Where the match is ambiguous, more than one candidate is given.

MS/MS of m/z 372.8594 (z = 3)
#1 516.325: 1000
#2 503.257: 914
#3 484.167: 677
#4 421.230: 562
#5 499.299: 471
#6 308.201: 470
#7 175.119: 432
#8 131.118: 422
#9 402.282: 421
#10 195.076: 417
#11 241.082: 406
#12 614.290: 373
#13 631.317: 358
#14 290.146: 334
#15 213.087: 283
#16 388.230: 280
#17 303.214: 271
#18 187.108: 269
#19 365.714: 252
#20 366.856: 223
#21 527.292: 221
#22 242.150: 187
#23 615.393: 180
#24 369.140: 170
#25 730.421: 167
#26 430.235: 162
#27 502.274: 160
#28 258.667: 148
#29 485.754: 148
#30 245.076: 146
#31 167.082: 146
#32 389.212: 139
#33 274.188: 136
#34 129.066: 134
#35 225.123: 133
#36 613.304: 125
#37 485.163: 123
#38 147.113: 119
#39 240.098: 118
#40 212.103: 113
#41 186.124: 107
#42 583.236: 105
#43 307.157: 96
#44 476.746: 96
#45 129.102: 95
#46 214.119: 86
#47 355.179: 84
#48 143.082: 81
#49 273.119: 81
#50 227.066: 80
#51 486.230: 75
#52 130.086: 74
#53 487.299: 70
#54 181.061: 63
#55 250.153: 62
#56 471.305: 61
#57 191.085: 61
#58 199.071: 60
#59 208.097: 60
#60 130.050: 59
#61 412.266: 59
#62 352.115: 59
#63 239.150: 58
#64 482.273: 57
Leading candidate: QEEDVNVRK (very high)
Calculated monoisotopic mass: 1115.5571 Da | Precursor mass error: -0.7 ppm | Share of listed intensity explained: 49% | Backbone bonds with an ion: 7 of 8 | Neutral mass: 1115.556 Da
Matched peaks:
#1 516.325: 1000 y4
#2 503.257: 914 n/a
#3 484.167: 677 b4-H2O
#4 421.230: 562 y7-H2O²⁺
#5 499.299: 471 y4-NH3
#6 308.201: 470 y5²⁺
#7 175.119: 432 n/a
#8 131.118: 422 n/a
#9 402.282: 421 y3
#10 195.076: 417 n/a
#11 241.082: 406 b2-NH3
#12 614.290: 373 n/a
#13 631.317: 358 n/a
#14 290.146: 334 n/a
#15 213.087: 283 n/a
#16 388.230: 280 n/a
#17 303.214: 271 y2
#18 187.108: 269 n/a
#19 365.714: 252 y6²⁺
#20 366.856: 223 precursor-H2O³⁺
#21 527.292: 221 n/a
#22 242.150: 187 n/a
#23 615.393: 180 y5
#24 369.140: 170 b3-H2O
#25 730.421: 167 y6
#26 430.235: 162 y7²⁺
#27 502.274: 160 n/a
#28 258.667: 148 y4²⁺
#29 485.754: 148 y8-H2O²⁺
#30 245.076: 146 ED internal
#31 167.082: 146 n/a
#32 389.212: 139 n/a
#33 274.188: 136 n/a
#34 129.066: 134 n/a
#35 225.123: 133 n/a
#36 613.304: 125 n/a
#37 485.163: 123 n/a
#38 147.113: 119 y1
#39 240.098: 118 b2-H2O
#40 212.103: 113 n/a
#41 186.124: 107 VN-CO internal
#42 583.236: 105 b5-H2O
#43 307.157: 96 n/a
#44 476.746: 96 n/a
#45 129.102: 95 y1-H2O
#46 214.119: 86 VN internal
#47 355.179: 84 n/a
#48 143.082: 81 n/a
#49 273.119: 81 n/a
#50 227.066: 80 ED-H2O internal
#51 486.230: 75 n/a
#52 130.086: 74 y1-NH3
#53 487.299: 70 n/a
#54 181.061: 63 n/a
#55 250.153: 62 y4-NH3²⁺
#56 471.305: 61 n/a
#57 191.085: 61 n/a
#58 199.071: 60 n/a
#59 208.097: 60 n/a
#60 130.050: 59 n/a
#61 412.266: 59 n/a
#62 352.115: 59 n/a
#63 239.150: 58 n/a
#64 482.273: 57 n/a

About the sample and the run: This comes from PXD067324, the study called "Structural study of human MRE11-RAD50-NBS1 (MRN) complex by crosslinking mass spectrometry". Sample: Homo sapiens. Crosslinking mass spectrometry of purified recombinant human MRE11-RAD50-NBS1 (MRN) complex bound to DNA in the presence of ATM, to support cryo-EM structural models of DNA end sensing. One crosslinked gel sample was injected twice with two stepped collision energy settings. MRN (Expi293F) with 80 bp dsDNA, ATP and ATM crosslinked with BS3, SDS-PAGE, in-gel trypsin digestion, C18 StageTips; EASY-nLC 1200 55 cm C18 column, Orbitrap Exploris 480 DDA top10, stepped HCD; xiSEARCH crosslink search. The proteins were cleaved with trypsin. Acquired on Orbitrap Exploris 480. Fragment peaks have been charge-reduced to 1+ wherever their charge could be determined.